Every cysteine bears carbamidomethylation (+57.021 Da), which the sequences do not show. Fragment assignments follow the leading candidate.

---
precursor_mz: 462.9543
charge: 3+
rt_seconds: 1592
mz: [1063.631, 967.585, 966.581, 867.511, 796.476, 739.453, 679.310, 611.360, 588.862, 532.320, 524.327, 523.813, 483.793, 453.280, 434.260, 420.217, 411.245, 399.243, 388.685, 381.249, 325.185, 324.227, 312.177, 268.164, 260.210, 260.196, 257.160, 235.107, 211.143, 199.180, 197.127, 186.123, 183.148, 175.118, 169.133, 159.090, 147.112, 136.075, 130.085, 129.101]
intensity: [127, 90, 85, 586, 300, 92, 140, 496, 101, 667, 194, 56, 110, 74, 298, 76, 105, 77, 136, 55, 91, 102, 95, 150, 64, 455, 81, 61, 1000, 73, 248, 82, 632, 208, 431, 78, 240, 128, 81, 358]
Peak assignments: 211.14 -> b2, 532.32 -> y10^2, 183.15 -> a2, 867.51 -> y8, 611.36 -> y5, 169.13 -> internal PV-CO, 796.48 -> y7, 434.26 -> y8^2, 197.13 -> internal PV, 175.12 -> y1, 524.33 -> y4, 268.16 -> internal PVA, 1063.63 -> y10, 483.79 -> y9^2, 411.25 -> y3, 324.23 -> b3, 588.86 -> y11^2, 312.18 -> y2, 739.45 -> y6, 325.19 -> internal PVAG, 967.59 -> y9 M+1, 966.58 -> y9, 186.12 -> internal GK, 257.16 -> internal AGK, 453.28 -> internal PVAGK, 381.25 -> internal IPVA
Likeliest peptide: PLIPVAGKSIVHR
Match confidence: 99%
Formula: C64H111N19O15; Theoretical neutral mass: 1385.8507 Da; Intensity explained: 76%; Bonds covered: 11 of 12; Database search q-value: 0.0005; From protein: Nucleotidyl transferase (Fjoh_1064, A5FL23); Residues: 24-36; Organism: Flavobacterium johnsoniae

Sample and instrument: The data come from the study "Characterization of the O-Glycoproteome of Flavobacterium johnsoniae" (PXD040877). The sample comes from Flavobacterium johnsoniae UW101. The sample: strain: UW101; material: soluble fraction; extract: SDS-PAGE gel bands, trypsin digest. The peptides result from digestion with trypsin. Source instrument: Orbitrap Fusion Lumos.